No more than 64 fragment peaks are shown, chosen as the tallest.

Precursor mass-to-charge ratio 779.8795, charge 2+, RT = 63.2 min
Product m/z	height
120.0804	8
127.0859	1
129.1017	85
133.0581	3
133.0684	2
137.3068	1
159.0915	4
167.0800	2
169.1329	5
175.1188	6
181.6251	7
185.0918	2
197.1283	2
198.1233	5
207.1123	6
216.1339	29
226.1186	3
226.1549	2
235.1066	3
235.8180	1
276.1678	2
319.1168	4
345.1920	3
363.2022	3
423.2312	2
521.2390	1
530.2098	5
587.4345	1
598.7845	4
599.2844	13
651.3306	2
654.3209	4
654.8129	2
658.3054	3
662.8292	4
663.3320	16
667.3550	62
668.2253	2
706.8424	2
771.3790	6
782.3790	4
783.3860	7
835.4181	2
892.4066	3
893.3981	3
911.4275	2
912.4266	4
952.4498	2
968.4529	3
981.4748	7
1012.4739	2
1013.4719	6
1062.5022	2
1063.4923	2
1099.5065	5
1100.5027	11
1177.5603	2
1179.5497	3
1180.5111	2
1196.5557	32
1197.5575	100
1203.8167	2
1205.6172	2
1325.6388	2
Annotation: y1 at 175.1188; y2 at 276.1678; y3 at 423.2312; y5 at 667.3550; y6 at 782.3790; y7 at 911.4275; y8 at 1012.4739; y9 at 1099.5065; y10 at 1196.5557; y10^2 at 598.7845; y11^2 at 662.8292; b2 at 235.1066; b3 at 363.2022; b8 at 892.4066; y10-NH3 at 1179.5497; y11-NH3^2 at 654.3209; b3-H2O at 345.1920; a2 at 207.1123; precursor-NH3^2 at 771.3790; internal-PSTED at 530.2098; immonium F at 120.0804
Peptide: FSKPSTEDPFFTR, 0.99
Modified residues: none | Chemical formula: C72H103N17O22 | Precursor mass error: -1.2 ppm | Intensity explained: 32% | Backbone bonds with an ion: 10 of 12 | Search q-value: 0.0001 | Precursor neutral mass: 1557.744 Da

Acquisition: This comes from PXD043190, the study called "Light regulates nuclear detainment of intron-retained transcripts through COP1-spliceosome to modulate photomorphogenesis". Origin (species): Arabidopsis thaliana. Recorded for this sample: genotype: DCS1 overexpression (YFP tag); treatment: immunoprecipitation bait DCS1 (YFP tag). The protein sample was treated with trypsin for digestion. MS2 spectra: HCD, acquired on Orbitrap Fusion.